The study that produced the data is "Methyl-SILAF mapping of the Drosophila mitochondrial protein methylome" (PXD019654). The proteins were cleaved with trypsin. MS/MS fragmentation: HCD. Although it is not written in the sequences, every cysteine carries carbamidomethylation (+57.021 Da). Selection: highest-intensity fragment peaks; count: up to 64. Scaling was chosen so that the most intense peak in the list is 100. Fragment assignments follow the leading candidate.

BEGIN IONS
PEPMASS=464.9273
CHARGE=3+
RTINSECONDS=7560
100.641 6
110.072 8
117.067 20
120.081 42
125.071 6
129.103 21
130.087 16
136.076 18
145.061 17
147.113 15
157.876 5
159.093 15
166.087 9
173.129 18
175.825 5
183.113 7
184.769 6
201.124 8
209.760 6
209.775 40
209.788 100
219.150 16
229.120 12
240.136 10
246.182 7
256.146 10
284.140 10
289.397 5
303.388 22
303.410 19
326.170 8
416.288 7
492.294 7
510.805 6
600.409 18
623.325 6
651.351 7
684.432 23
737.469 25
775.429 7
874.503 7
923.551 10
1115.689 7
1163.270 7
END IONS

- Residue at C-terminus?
  K = lysine.

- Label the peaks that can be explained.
  y1: 147.113
y2: 246.182
y4: 416.288
y6: 600.409
y7: 737.469
y8: 923.551
y9^2: 510.805
b2: 145.061
y1-18: 129.103
y1-17: 130.087
b3-18: 240.136
a2: 117.067
internal-IDP: 326.170
immonium H: 110.072
immonium W: 159.093

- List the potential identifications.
  GSIDPWHALGLVK (high, 99%)

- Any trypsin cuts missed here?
  No.

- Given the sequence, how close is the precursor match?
  Against the calculated m/z of 464.9260, the error is +2.8 ppm.

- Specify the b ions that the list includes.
  b2.